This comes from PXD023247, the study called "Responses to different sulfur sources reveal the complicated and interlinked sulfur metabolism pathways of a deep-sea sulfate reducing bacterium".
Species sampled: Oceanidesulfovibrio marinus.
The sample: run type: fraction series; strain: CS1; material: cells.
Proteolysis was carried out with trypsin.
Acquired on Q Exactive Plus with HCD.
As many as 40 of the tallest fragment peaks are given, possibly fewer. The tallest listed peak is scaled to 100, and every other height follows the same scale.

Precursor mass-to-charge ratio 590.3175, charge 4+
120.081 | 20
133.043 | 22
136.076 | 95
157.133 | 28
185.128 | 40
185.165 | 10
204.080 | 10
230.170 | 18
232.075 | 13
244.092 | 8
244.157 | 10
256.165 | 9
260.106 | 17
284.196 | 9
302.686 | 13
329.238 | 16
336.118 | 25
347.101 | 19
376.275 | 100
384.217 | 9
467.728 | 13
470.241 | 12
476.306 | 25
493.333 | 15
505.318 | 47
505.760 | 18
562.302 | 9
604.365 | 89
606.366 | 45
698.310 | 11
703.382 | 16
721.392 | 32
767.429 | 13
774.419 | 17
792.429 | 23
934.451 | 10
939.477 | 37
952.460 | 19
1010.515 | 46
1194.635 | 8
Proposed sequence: (+229.16)-VFQYGDAIAIVC(+57.02)ADTEK(+229.16), probability 99%
Modified residues: a TMT 6/10/11-plex tag on the N-terminus, carbamidomethylation on C12 and a TMT 6/10/11-plex tag on K17; Monoisotopic mass: 2357.2343 Da; Share of listed intensity explained: 90%; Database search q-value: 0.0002; Measured neutral mass: 2357.241 Da; Stretches of unproven order: G5-D6, I8-A9, I10-V11
Matched peaks:
120.081 | 20 [imm F]
133.043 | 22 [imm C(cam)]
136.076 | 95 [imm Y]
157.133 | 28 [internal AI-CO]
185.128 | 40 [internal AI]
185.165 | 10 [n/a]
204.080 | 10 [internal C(+57.02)A-CO]
230.170 | 18 [whole tag]
232.075 | 13 [internal C(+57.02)A]
244.092 | 8 [internal GDA]
244.157 | 10 [y2-H2O++]
256.165 | 9 [internal AIA]
260.106 | 17 [internal VC(+57.02)]
284.196 | 9 [internal AIV]
302.686 | 13 [n/a]
329.238 | 16 [b1]
336.118 | 25 [internal YGD]
347.101 | 19 [internal C(+57.02)AD]
376.275 | 100 [y1]
384.217 | 9 [n/a]
467.728 | 13 [y6-H2O++]
470.241 | 12 [n/a]
476.306 | 25 [b2]
493.333 | 15 [n/a]
505.318 | 47 [y2]
505.760 | 18 [n/a]
562.302 | 9 [n/a]
604.365 | 89 [b3]
606.366 | 45 [y3]
698.310 | 11 [n/a]
703.382 | 16 [y4-H2O]
721.392 | 32 [y4]
767.429 | 13 [b4]
774.419 | 17 [y5-H2O]
792.429 | 23 [y5]
934.451 | 10 [y6-H2O]
939.477 | 37 [b6]
952.460 | 19 [y6]
1010.515 | 46 [b7]
1194.635 | 8 [b9]